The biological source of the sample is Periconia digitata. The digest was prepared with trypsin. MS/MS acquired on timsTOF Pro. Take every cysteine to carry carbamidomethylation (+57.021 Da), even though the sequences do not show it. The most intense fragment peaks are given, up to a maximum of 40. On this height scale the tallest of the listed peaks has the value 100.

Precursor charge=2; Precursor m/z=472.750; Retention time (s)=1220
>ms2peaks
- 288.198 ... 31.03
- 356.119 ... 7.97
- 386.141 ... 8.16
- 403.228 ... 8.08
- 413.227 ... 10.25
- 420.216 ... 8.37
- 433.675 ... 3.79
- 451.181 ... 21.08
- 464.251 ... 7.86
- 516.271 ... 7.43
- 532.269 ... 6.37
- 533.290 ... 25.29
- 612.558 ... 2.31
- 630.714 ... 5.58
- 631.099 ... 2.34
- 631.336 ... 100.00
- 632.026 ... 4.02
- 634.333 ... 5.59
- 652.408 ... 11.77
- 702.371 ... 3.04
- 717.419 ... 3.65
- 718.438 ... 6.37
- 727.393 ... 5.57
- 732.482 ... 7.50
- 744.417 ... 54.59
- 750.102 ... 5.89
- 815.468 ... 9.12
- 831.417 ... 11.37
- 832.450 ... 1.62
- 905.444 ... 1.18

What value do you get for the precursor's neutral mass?
943.485 Da, the result of (m/z minus 1.00728) times 2.

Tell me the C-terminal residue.
Arginine, i.e. R.

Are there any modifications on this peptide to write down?
No, none.

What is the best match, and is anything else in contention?
EALVEDIR, probability 0.99

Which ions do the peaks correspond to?
y2 (288.198) | y3 (403.228) | y4 (532.269) | y5 (631.336) | y6-NH3 (727.393) | y6 (744.417) | y7 (815.468)

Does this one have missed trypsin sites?
No.

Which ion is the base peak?
That peak, m/z 631.336, is y5: the last 5 residues (VEDIR), charge 1+.